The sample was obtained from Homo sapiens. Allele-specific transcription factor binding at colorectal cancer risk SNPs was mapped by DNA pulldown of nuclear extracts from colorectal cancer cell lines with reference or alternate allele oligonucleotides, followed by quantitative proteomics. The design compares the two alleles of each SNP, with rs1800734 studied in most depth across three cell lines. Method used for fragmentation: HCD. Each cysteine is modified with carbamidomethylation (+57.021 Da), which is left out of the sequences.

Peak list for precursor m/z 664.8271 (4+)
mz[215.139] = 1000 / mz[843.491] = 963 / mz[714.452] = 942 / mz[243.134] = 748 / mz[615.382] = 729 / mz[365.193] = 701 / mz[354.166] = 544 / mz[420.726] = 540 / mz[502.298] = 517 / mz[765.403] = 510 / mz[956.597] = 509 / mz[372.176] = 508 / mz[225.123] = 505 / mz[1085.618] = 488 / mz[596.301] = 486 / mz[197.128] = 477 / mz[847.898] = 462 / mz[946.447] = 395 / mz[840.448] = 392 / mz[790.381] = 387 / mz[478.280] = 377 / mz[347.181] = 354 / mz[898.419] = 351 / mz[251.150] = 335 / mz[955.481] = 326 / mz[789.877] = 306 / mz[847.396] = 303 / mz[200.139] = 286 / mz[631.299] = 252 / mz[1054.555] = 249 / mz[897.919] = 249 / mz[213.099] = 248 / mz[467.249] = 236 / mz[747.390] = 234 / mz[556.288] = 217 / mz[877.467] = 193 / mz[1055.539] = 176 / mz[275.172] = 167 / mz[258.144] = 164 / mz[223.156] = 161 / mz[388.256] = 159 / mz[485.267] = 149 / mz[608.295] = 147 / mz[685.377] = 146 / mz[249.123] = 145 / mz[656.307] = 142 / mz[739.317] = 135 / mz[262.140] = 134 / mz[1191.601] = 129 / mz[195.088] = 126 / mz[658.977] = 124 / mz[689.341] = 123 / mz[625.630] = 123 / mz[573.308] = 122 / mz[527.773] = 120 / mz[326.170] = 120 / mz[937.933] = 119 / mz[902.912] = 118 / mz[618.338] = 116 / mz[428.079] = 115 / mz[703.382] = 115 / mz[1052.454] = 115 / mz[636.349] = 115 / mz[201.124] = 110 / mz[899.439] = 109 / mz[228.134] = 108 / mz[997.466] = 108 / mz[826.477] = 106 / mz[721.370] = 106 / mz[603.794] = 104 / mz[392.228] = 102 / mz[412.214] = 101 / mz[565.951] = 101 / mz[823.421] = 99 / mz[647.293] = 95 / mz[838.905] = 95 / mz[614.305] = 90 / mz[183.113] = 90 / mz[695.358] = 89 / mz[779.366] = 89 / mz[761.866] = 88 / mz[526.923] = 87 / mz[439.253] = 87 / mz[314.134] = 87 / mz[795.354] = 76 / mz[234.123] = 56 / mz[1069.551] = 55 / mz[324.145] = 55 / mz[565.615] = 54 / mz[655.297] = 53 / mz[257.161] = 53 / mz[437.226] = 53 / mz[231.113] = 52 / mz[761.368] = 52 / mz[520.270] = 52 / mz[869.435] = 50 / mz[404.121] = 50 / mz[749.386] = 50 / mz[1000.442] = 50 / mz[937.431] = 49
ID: NIHLWTPTDGGSWHVDQRPFVGH
Certainty: very high
Modified residues: none; Matched intensity: 40%; Bond coverage: 15 of 22; From protein: Glutamate-rich WD repeat-containing protein 1 (GRWD1, Q9BQ67); Residues: 238-260; Measured neutral mass: 2655.279 Da; Order taken from the database: N1-I2, W5-T6, G11-S12, Q17-R18, P19-V21, G22-H23
Identified fragments: 213.099 y2 | 556.288 y5 | 840.448 y7 | 420.726 y7^2+ | 955.481 y8 | 1054.555 y9 | 527.773 y9^2+ | 1191.601 y10 | 596.301 y10^2+ | 689.341 y11^2+ | 761.368 y13^2+ | 789.877 y14^2+ | 526.923 y14^3+ | 847.396 y15^2+ | 897.919 y16^2+ | 946.447 y17^2+ | 631.299 y17^3+ | 228.134 b2 | 365.193 b3 | 478.280 b4 | 765.403 b6 | 195.088 y2-H2O | 695.358 y6-NH3 | 823.421 y7-NH3 | 412.214 y7-NH3^2+ | 937.431 y17-H2O^2+ | 937.933 y17-NH3^2+ | 347.181 b3-H2O | 747.390 b6-H2O | 200.139 a2 | 314.134 internal PTD | 437.226 internal HLW | 761.866 y13^2+ iso1 | 790.381 y14^2+ iso1 | 847.898 y15^2+ iso1 | 898.419 y16^2+ iso1
Likely interfering peptide: ELELEVINLQK [z=2] - 243.134 b2 | 275.172 y2 | 372.176 b3 | 388.256 y3 | 502.298 y4 | 614.305 b5 | 615.382 y5 | 714.452 y6 | 843.491 y7 | 1085.618 y9